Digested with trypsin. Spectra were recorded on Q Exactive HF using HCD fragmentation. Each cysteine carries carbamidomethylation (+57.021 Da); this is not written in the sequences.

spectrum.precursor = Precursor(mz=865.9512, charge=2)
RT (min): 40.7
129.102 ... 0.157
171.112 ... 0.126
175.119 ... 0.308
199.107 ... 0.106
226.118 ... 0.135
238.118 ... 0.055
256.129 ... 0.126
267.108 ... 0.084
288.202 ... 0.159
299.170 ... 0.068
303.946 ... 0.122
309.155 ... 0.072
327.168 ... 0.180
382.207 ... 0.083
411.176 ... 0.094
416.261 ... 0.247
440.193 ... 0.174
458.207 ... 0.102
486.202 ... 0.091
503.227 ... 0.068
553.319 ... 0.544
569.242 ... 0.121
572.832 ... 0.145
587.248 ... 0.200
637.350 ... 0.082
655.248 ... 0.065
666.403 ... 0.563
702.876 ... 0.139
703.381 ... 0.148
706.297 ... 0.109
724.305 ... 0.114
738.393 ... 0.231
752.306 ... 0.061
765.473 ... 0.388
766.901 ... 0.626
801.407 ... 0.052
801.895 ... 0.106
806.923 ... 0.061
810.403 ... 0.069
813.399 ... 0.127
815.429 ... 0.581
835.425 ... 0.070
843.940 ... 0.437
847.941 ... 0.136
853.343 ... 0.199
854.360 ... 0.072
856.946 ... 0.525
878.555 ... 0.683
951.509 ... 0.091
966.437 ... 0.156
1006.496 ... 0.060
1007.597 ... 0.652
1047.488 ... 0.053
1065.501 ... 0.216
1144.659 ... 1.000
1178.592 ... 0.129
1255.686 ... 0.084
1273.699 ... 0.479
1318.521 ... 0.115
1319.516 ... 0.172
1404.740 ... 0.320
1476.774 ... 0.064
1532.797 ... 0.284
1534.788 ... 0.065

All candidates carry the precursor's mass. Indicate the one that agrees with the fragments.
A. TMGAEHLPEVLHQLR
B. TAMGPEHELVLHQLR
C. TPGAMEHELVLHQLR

Chosen: C (TPGAMEHELVLHQLR).

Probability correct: 0.99
Assignments: 1144.659 (y9), 878.555 (y7), 1007.597 (y8), 766.901 (y13^2), 815.429 (y14^2), 666.403 (y5), 553.319 (y4), 856.946 (p-H2O^2), 1273.699 (y10), 765.473 (y6), 1404.740 (y11), 175.119 (y1), 1532.797 (y13), 416.261 (y3), 738.393 (y12^2), 1065.501 (b10), 587.248 (b6), 853.343 (b8), 327.168 (b4), 440.193 (b5-H2O), 288.202 (y2), 966.437 (b9), 703.381 (y11^2 M+1), 572.832 (y9^2), 702.876 (y11^2), 226.118 (int(PGA)), 1178.592 (b11), 171.112 (a2), 256.129 (b3), 569.242 (b6-H2O), 724.305 (b7), 706.297 (b7-H2O), 199.107 (b2), 458.207 (b5), 486.202 (int(PGAME)), 1255.686 (y10-H2O), 267.108 (int(EH)), 637.350 (y10^2), 309.155 (b4-H2O), 299.170 (a4), 238.118 (b3-H2O), 1047.488 (b10-H2O)